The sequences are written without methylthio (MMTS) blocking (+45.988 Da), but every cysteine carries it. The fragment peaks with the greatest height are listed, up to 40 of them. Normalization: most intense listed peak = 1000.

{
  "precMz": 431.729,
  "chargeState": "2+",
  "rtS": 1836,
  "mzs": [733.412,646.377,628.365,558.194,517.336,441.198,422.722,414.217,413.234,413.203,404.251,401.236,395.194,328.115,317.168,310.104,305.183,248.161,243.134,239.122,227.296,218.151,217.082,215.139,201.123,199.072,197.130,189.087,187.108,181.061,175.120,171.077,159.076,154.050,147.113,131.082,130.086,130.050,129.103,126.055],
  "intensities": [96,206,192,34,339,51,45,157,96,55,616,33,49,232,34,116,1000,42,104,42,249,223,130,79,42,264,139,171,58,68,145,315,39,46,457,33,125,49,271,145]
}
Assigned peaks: y1 (147.113), y2 (218.151), y3 (305.183), y4 (404.251), y5 (517.336), y6 (646.377), y7 (733.412), b2 (217.082), y1-H2O (129.103), y1-NH3 (130.086), y2-NH3 (201.123), y6-H2O (628.365), b2-H2O (199.072), b3-H2O (328.115), b4-H2O (441.198), a2 (189.087), prec-H2O++ (422.722), int SA-CO (131.082), int SA (159.076), int VS (187.108), int EL-CO (215.139), int EL (243.134)
ID: ESELVSAK, 0.99
Modifications: none
Theoretical neutral mass: 861.4444 Da
Matched intensity: 72%
Bond coverage: 7 of 7
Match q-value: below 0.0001
Measured neutral mass: 861.443 Da
Order not fixed by the main ion series: none

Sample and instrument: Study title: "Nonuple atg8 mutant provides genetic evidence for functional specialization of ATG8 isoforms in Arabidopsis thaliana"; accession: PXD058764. The sample was taken from Arabidopsis thaliana. Recorded for this sample: strain: Col-0; material: seedlings, 7-day-old; extract: streptavidin pull-down of biotinylated proteins, on-bead trypsin digest. The digesting enzyme was trypsin. For these measurements the instrument was Orbitrap Exploris 480 and fragmentation was done by HCD.